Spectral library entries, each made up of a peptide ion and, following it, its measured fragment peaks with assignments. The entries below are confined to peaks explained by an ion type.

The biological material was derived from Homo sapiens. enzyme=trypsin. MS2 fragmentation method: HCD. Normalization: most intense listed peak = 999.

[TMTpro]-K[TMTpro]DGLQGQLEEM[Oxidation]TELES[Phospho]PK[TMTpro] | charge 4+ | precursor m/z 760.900
231.097(100) (internal TE),
274.689(203) (y(2)++),
305.213(106) (cleaved tag),
309.200(134) (y(3)-H3PO4++),
426.774(104) (b(2)++),
451.318(444) (y(1)+),
455.285(105) (b(3)++),
511.827(268) (b(4)++),
548.371(976) (y(2)+),
575.856(505) (b(5)++),
604.366(192) (b(6)++),
617.392(226) (y(3)-H3PO4+),
668.395(999) (b(7)++),
715.369(85) (y(3)+),
724.937(600) (b(8)++),
746.434(410) (y(4)-H3PO4+),
789.458(725) (b(9)++),
852.540(86) (b(2)+),
853.979(668) (b(10)++),
859.518(167) (y(5)-H3PO4+),
927.496(162) (b(11)++),
1042.542(199) (b(13)++)
ID confidence: 0.99

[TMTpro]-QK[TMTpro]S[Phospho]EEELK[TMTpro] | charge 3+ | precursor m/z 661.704
305.213(327) (cleaved tag),
433.271(207) (b(1)+),
451.318(354) (y(1)+),
467.800(109) (b(3)-H3PO4++),
564.402(203) (y(2)+),
629.043(999) (precursor-H3PO4+++),
693.444(95) (y(3)+),
822.485(112) (y(4)+)
ID confidence: 0.99